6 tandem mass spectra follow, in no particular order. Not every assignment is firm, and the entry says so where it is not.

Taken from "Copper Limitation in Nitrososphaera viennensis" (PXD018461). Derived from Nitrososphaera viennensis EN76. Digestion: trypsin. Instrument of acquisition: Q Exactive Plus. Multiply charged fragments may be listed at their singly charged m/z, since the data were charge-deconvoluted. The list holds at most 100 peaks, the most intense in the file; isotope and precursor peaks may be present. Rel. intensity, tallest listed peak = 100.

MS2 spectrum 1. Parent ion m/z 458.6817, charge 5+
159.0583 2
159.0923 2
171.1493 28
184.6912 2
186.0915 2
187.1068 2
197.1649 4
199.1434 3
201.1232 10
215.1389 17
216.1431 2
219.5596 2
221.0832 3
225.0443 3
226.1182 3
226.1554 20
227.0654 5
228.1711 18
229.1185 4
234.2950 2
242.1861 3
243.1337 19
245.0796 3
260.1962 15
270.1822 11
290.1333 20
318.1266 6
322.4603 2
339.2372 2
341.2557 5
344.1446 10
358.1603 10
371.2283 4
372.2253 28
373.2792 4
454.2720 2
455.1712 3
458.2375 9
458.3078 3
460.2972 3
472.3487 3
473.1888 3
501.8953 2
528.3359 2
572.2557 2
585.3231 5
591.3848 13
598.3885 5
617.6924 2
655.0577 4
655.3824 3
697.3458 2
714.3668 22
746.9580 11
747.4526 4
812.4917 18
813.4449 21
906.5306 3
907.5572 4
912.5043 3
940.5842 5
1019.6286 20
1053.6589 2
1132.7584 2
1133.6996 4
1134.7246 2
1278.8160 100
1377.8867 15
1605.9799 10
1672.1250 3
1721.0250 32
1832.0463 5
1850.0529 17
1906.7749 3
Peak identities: y2 +IK 260.1962, y3 +L 373.2792, y4 +V 472.3487, y7 +PNE 812.4917, y8 +K 940.5842, y9 +I 1053.6589, y10(2+) +K 591.3848, y11 +P 1278.8160, y12 +V 1377.8867, y13(2+) +D 746.9580, y14 +I 1605.9799, y15 +D 1721.0250, y16 +E 1850.0529, y17(3+) +I 655.0577, b2 +VV 199.1434, b8 912.5043, y2-H2O 242.1861, y16-H2O 1832.0463, a2 171.1493, int. DI-CO 201.1232, int. IE-CO 215.1389, int. PK 226.1554, int. VK 228.1711, int. DI 229.1185, int. IE 243.1337, int. PKI 339.2372, int. VKI 341.2557, int. DID 344.1446, int. IED 358.1603, int. KIE 371.2283, int. EDID 473.1888, int. IE-CO isotope 216.1431
Candidate sequences:
  VVKIEDIDVPKIKPNEVLIK [very high]
Modified residues: none | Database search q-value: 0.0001 | Source protein: Putative NAD-dependent alcohol dehydrogenase (adh4, A0A060HUC6) | Position in protein: 16-35 | Species: Nitrososphaera viennensis | Residues whose order the peaks leave open: P14-E16, I19-K20

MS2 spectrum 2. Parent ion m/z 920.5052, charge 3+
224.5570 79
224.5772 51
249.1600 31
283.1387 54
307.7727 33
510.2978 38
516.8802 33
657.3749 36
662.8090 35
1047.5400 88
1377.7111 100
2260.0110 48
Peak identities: y4 510.2978, y9 1047.5400, y13 1377.7111, int. PNA 283.1387
Candidate sequences:
  SLKDAILVFPNAIGSSVGAYVFYSLK [low]

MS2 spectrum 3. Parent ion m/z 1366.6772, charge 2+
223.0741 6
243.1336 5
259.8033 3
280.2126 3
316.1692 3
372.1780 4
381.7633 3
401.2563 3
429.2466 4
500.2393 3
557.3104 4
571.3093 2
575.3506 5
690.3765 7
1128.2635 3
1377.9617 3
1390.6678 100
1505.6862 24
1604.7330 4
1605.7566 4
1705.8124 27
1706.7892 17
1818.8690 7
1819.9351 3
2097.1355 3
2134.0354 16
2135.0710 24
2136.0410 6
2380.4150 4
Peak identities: y5 575.3506, y6 +D 690.3765, y12 1390.6678, y13 +D 1505.6862, y14 +V 1604.7330, y15 +T 1705.8124, y16 +I 1818.8690, y19 +PFA 2134.0354, b2 +LE 243.1336, b3 +E 372.1780, int. PFAI 429.2466
Candidate sequences:
  LEEVGAPFAITVDPQTMQDDTVTVR [high]
Modified residues: none | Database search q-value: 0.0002 | Source protein: glycine--tRNA ligase (glyS, A0A060HNI3) | Position in protein: 470-494 | Species: Nitrososphaera viennensis | Residues whose order the peaks leave open: L1-E2, V4-A6, P7-A9, P14-D19, T21-R25

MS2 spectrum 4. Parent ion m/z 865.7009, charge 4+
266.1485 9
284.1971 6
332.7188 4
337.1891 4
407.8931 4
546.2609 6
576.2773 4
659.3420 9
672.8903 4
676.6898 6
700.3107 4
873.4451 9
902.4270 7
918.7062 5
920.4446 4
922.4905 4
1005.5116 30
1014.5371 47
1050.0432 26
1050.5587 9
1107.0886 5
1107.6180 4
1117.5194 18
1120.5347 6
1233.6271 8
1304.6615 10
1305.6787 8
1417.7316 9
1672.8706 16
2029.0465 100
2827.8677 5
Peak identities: y4 546.2609, y5 +L 659.3420, y8 +SMK 1005.5116, y9 +D 1120.5347, y10 +L 1233.6271, y11 +A 1304.6615, y12 +L 1417.7316, y17(2+) 922.4905, y19(2+) +PS 1014.5371, y19(3+) 676.6898, y20(2+) +A 1050.0432, b9 920.4446, b9-H2O 902.4270, b12-H2O 1117.5194, int. GII 284.1971
Candidate sequences:
  TTMSDSLLAASGIIAPSVAGQALALDSMKLEQNR [high]
Modified residues: none | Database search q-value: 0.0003 | Source protein: Elongation factor 2 (fusA, A0A060HQK7) | Position in protein: 65-98 | Species: Nitrososphaera viennensis | Residues whose order the peaks leave open: T1-A9, A10-I14, P16-S17, V18-A22, S27-K29, E31-R34

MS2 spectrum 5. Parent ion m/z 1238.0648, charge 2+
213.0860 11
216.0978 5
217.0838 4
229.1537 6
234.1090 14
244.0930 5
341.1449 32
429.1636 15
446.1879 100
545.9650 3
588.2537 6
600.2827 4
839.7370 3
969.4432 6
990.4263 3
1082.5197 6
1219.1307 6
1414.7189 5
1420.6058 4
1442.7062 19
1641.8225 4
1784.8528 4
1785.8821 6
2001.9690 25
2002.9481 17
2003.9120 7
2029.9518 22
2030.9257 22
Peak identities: y2 +QS 234.1090, y4 +PD 446.1879, b8 969.4432, b9 +I 1082.5197, b12 +NFV 1442.7062, b15 +NLD 1784.8528, b17 +NM 2029.9518, y2-H2O 216.0978, y2-NH3 217.0838, y4-NH3 429.1636, a12 1414.7189, int. PD 213.0860, int. EN 244.0930, int. PDQ 341.1449
Candidate sequences:
  TTRENYGFINFVNLDNMPDQS [high]
Modified residues: none | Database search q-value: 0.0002 | Source protein: YkgJ family cysteine cluster protein (NVIE_030230, A0A060HQA6) | Position in protein: 226-246 | Species: Nitrososphaera viennensis | Residues whose order the peaks leave open: T1-F8, N10-V12, N13-D15, N16-M17, P18-D19, Q20-S21

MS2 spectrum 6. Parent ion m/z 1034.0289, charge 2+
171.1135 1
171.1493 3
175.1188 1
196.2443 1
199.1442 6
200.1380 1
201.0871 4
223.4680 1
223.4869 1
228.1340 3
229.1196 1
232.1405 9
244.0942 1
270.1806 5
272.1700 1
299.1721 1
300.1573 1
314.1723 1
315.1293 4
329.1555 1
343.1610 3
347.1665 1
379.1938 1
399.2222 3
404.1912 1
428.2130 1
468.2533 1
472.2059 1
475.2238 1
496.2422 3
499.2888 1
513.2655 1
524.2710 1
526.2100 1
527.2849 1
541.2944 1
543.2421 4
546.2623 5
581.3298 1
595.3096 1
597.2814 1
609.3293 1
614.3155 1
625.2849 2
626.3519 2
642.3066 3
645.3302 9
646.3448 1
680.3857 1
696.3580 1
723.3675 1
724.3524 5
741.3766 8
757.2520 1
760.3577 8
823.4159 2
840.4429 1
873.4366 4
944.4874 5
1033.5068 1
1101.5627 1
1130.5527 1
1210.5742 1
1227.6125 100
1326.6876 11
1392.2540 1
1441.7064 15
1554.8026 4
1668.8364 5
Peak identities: y1 +R 175.1188, y2 +G 232.1405, y3 +D 347.1665, y4 +Q 475.2238, y5 +A 546.2623, y6 +V 645.3302, y7 +D 760.3577, y8 +I 873.4366, y9 +A 944.4874, y10 +W 1130.5527, y11 +P 1227.6125, y11(2+) 614.3155, y12 +V 1326.6876, y13 +D 1441.7064, y14 +L 1554.8026, y15 +N 1668.8364, b2 +VV 199.1442, b3 +A 270.1806, b4 +E 399.2222, b5 +N 513.2655, b6 +L 626.3519, b7 +D 741.3766, b8 +V 840.4429, y3-H2O 329.1555, y11-NH3 1210.5742, b5-NH3 496.2422, b6-NH3 609.3293, b7-H2O 723.3675, b7-NH3 724.3524, b8-NH3 823.4159, a2 171.1493, int. VA 171.1135, int. NL-CO 200.1380, int. AE 201.0871, int. NL 228.1340, int. LD 229.1196, int. EN 244.0942, int. VAQ 299.1721, int. VAE 300.1573, int. AEN 315.1293, int. NLD 343.1610, int. AENL 428.2130, int. ENLD 472.2059
Candidate sequences:
  VVAENLDVPWAIDVAQDGR [very high]
Modified residues: none | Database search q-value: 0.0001 | Source protein: Putative PQQ dependent glucose 1-dehydrogenase (NVIE_023630, A0A060HMB7) | Position in protein: 56-74 | Species: Nitrososphaera viennensis | Residues whose order the peaks leave open: none